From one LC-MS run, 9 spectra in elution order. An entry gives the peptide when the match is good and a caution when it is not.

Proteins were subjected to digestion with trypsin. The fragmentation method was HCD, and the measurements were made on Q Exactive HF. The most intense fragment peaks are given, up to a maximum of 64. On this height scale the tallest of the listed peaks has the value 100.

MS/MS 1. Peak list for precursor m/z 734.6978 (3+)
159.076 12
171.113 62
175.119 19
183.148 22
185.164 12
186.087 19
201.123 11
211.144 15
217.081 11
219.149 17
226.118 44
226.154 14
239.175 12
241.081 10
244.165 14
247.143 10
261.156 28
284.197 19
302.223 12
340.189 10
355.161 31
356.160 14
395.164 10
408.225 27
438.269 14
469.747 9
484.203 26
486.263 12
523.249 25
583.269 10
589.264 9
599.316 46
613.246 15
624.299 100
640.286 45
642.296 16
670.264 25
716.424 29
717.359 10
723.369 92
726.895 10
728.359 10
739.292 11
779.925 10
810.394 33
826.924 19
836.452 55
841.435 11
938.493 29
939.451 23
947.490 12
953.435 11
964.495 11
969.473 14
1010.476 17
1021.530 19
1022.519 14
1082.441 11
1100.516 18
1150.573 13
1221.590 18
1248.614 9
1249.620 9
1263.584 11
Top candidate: GQFGH[Oxidation]VVIDMYPLEPGSNPK as its M+1 isotope
Reliability: 85%
Runners-up: other - 15%
Intensity explained: 35%
Peaks accounted for: 244.17 -> y2 | 599.32 -> y6 | 728.36 -> y7 | 841.44 -> y8 | 938.49 -> y9 | 469.75 -> y9(2+) | 186.09 -> b2 | 642.30 -> b6 | 969.47 -> b9 | 1100.52 -> b10 | 1263.58 -> b11 | 226.15 -> y2-H2O | 624.30 -> b6-H2O | 723.37 -> b7-H2O | 836.45 -> b8-H2O | 340.19 -> int PLE

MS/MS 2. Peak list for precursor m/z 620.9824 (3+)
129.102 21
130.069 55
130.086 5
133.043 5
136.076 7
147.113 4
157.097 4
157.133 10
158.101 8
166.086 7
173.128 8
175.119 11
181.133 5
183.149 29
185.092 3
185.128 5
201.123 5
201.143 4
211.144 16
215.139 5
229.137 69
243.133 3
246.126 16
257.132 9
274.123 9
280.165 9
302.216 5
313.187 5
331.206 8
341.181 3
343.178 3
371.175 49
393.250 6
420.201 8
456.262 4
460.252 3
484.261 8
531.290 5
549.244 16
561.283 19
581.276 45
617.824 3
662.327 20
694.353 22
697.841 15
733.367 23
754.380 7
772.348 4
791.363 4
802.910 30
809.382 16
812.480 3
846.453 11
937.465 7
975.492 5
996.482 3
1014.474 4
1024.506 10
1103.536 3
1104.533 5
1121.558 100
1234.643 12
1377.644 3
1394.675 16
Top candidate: ALVEAN[Deamidated]GDIELAIENMR as its M+2 isotope
Reliability: 90%
Runners-up: n/a
Intensity explained: 13%
Peaks accounted for: 175.12 -> y1 | 420.20 -> y3 | 549.24 -> y4 | 662.33 -> y5 | 733.37 -> y6 | 846.45 -> y7 | 975.49 -> y8 | 185.13 -> b2 | 157.13 -> a2

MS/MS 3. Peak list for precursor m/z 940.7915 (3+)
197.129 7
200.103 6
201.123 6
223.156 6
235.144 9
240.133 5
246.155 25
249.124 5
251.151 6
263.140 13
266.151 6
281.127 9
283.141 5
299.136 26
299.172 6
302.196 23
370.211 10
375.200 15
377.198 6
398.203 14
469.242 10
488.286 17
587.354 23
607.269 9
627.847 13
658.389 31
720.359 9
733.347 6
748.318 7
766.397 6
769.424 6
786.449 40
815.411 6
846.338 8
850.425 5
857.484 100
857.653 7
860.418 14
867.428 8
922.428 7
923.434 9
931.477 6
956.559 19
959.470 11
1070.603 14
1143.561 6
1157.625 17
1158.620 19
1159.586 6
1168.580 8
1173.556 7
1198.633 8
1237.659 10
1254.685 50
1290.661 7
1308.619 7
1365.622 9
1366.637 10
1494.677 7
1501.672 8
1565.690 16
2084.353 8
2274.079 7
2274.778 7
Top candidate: ASYSM[Oxidation]EFLKYDDAPNNVAQAVIEAR as its M+2 isotope
Reliability: 75%
Runners-up: ASYSMEFLKYDDAP[Oxidation]NNVAQAVIEAR as its M+2 isotope - 10%; other - 15%
Peaks accounted for (top candidate): 246.16 -> y2 | 375.20 -> y3 | 488.29 -> y4 | 587.35 -> y5 | 658.39 -> y6 | 786.45 -> y7 | 857.48 -> y8 | 956.56 -> y9 | 1070.60 -> y10 | 769.42 -> y7-NH3 | 1365.62 -> y24-NH3(2+) | 283.14 -> int APN | 299.17 -> int VAQ | 370.21 -> int VAQA

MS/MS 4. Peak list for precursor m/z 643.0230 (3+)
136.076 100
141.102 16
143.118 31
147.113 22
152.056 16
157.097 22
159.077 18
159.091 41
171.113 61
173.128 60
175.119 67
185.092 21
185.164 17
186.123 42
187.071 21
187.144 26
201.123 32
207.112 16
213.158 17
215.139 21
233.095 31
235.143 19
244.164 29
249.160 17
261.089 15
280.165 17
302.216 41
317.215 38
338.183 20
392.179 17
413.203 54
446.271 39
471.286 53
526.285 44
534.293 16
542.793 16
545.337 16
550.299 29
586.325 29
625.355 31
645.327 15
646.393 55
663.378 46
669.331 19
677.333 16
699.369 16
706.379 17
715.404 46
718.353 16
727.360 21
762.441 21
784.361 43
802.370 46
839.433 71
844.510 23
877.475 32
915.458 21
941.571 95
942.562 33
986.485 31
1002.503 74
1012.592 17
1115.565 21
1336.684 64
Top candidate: unidentified

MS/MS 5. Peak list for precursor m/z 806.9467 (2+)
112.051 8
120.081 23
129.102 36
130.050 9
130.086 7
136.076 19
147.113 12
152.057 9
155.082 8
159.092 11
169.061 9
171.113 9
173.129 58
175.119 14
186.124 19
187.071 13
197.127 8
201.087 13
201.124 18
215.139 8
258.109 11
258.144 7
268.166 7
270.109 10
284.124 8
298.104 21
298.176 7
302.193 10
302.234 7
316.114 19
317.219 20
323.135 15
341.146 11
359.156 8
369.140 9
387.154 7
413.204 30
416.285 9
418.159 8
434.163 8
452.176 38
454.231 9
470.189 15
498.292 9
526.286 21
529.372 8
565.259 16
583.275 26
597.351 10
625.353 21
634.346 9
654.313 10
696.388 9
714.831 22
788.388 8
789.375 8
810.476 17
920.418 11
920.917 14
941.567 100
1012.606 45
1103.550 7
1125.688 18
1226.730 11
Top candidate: none found

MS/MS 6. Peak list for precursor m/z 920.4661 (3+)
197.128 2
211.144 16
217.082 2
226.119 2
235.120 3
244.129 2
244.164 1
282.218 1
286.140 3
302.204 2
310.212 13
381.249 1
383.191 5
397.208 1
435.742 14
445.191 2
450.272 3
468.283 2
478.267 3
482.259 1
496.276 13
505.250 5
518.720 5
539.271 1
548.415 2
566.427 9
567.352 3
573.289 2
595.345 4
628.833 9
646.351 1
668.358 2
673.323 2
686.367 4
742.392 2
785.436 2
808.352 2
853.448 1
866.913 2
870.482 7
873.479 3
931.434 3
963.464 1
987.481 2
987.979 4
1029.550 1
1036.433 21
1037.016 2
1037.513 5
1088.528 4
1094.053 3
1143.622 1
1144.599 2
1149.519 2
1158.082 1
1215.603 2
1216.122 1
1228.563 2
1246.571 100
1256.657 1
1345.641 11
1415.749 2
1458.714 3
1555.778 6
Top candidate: TDLDKLVIEMETN[Deamidated]GTIDPEEAIRR
Reliability: 85%
Runners-up: other - 15%
Intensity explained: 20%
Peaks accounted for: 870.48 -> y7 | 435.74 -> y7(2+) | 1256.66 -> y11 | 628.83 -> y11(2+) | 866.91 -> y15(2+) | 931.43 -> y16(2+) | 987.98 -> y17(2+) | 1037.51 -> y18(2+) | 1094.05 -> y19(2+) | 1158.08 -> y20(2+) | 1215.60 -> y21(2+) | 217.08 -> b2 | 445.19 -> b4 | 573.29 -> b5 | 686.37 -> b6 | 785.44 -> b7 | 853.45 -> y7-NH3 | 668.36 -> b6-H2O | 1149.52 -> b21-H2O(2+)

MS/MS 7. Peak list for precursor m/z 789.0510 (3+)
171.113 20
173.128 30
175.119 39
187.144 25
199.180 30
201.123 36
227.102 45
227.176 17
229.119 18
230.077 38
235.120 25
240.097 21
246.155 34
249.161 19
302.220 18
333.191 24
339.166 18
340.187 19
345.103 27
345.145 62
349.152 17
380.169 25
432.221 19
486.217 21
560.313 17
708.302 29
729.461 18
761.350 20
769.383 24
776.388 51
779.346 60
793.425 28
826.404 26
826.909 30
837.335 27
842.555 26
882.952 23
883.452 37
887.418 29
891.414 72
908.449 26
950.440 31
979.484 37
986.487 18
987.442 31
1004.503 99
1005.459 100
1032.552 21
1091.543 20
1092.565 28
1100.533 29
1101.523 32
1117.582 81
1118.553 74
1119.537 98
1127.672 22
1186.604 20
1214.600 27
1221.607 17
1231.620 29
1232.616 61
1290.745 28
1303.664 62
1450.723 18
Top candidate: AANDDLLNSFWLLDSEKGEAR as its M+1 isotope
Reliability: 50%
Runners-up: AAN[Deamidated]DDLLNSFWLLDSEKGEAR - 25%; AANDDLLN[Deamidated]SFWLLDSEKGEAR - 10%; other - 15%
Peaks accounted for (top candidate): 175.12 -> y1 | 246.16 -> y2 | 432.22 -> y4 | 560.31 -> y5 | 776.39 -> y7 | 891.41 -> y8 | 1004.50 -> y9 | 1117.58 -> y10 | 1303.66 -> y11 | 1450.72 -> y12 | 769.38 -> y13(2+) | 826.40 -> y14(2+) | 882.95 -> y15(2+) | 986.49 -> y9-H2O | 240.10 -> b3-NH3 | 345.10 -> int NDD | 349.15 -> int NSF | 826.91 -> y14(2+) 13C | 883.45 -> y15(2+) 13C

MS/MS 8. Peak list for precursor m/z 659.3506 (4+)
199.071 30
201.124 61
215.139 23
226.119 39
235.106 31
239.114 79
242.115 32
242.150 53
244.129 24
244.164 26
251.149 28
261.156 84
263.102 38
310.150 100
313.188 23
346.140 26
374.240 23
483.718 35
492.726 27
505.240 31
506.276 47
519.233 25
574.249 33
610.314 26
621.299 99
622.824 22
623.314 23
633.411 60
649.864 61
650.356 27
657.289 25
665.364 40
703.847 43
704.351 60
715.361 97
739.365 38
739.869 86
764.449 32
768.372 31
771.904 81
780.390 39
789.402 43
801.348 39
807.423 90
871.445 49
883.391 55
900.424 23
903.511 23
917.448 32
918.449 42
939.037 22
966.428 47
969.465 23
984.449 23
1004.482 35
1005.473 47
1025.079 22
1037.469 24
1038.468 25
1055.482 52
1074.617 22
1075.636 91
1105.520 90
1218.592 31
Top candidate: LHILGVMEQAINAPRGDISQ[Deamidated]FAPR
Reliability: 55%
Runners-up: LHILGVMEQAIN[Deamidated]APRGDISQFAPR - 25%; other - 20%
Peaks accounted for (top candidate): 622.82 -> y11(2+) | 715.36 -> y13(2+) | 771.90 -> y14(2+) | 807.42 -> y15(2+) | 871.45 -> y16(2+) | 251.15 -> b2 | 633.41 -> b6 | 764.45 -> b7 | 917.45 -> y8-NH3

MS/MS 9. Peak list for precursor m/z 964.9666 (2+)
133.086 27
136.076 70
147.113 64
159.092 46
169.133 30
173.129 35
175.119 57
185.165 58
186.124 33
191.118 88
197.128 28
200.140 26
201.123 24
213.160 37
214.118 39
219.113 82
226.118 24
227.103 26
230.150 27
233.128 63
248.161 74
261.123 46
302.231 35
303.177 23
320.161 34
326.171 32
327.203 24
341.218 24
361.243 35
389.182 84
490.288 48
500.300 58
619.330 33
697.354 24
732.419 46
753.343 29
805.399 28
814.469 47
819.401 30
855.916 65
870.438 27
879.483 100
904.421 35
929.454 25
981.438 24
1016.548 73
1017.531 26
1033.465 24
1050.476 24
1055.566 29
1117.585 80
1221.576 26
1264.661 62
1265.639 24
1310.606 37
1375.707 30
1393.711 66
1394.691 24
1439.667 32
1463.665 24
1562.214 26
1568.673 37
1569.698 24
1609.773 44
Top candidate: unknown